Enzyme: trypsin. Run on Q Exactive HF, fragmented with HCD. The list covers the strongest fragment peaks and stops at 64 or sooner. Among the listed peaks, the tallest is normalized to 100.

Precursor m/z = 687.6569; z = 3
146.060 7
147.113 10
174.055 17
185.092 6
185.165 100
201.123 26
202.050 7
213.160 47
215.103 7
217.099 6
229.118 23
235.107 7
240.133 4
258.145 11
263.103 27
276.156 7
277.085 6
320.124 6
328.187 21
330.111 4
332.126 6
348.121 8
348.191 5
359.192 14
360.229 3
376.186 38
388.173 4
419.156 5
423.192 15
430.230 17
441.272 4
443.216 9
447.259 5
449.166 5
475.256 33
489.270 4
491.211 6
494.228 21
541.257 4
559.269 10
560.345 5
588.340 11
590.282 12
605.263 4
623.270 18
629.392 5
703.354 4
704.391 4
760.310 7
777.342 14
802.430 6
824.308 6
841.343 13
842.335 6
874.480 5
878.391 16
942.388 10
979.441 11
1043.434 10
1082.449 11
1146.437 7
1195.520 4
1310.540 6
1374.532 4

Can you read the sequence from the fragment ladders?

From precursor m/z 687.6569 and charge 3+, the neutral mass comes to 2059.949 Da.

y ions read from the C-terminal end; the starting point is water plus a proton (19.018):
y1 147.113: +128.095 = K
y2 276.156: +129.043 = E
y3 423.192: +147.036 = M(+15.99)
y4 494.228: +71.036 = A
y5 623.270: +129.042 = E
y 841.343: +218.073 = a gap that could be A + M(+15.99), or M + S
y 942.388: +101.045 = T
y 1043.434: +101.046 = T
y 1146.437: +103.003 = C
From the final y ion to the whole peptide (MH+): 914.52 = an open gap

b ladder as read from the N-terminus, with a proton (1.007) as the base:
b2 213.160: +212.153 = a gap that could be L/I + V
b3 360.229: +147.069 = F
b4 475.256: +115.027 = D
b5 588.340: +113.084 = L/I
b7 802.430: +214.090 = a gap that could be D + V

Across the two ladders, b 802.430 to the complement of y 1146.437: 113.10 = L/I

These singly charged ions give only part of the sequence: [212.153]FDL[214.090]LCTT[218.073]EAM[Oxidation]EK. L = Leu or Ile.

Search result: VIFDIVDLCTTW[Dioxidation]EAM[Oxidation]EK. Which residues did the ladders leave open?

VI weighs 212.152, for the gap of 212.153.
VD weighs 214.095, for the gap of 214.090.
W[Dioxidation] weighs 218.069, for the gap of 218.073.
Its calculated mass is 2059.948 Da, and the precursor gives 2059.949.

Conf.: good, 90%
Labelled peaks:
147.113 y1
185.165 a2
201.123 int. DI-CO
213.160 b2
215.103 int. VD
217.099 int. LC
229.118 int. DI
235.107 int. FD-CO
258.145 y2-H2O
263.103 int. FD
276.156 y2
277.085 int. M[Oxidation]E
320.124 int. TW[Dioxidation]
328.187 int. DIV
330.111 int. W[Dioxidation]E-H2O
332.126 int. DLC
348.121 int. W[Dioxidation]E
359.192 y3-CH4SO
360.229 b3
376.186 int. IFD
419.156 int. W[Dioxidation]EA
423.192 y3
430.230 y4-CH4SO
441.272 int. IVDL
443.216 int. DIVD
447.259 a4
449.166 int. TW[Dioxidation]E
475.256 b4
489.270 int. IFDI
494.228 y4
559.269 y5-CH4SO
560.345 a5
588.340 b5
605.263 y5-H2O
623.270 y5
777.342 y6-CH4SO
802.430 b7
824.308 y6-NH3
841.343 y6
878.391 y7-CH4SO
942.388 y7
979.441 y8-CH4SO
1043.434 y8
1082.449 y9-CH4SO
1146.437 y9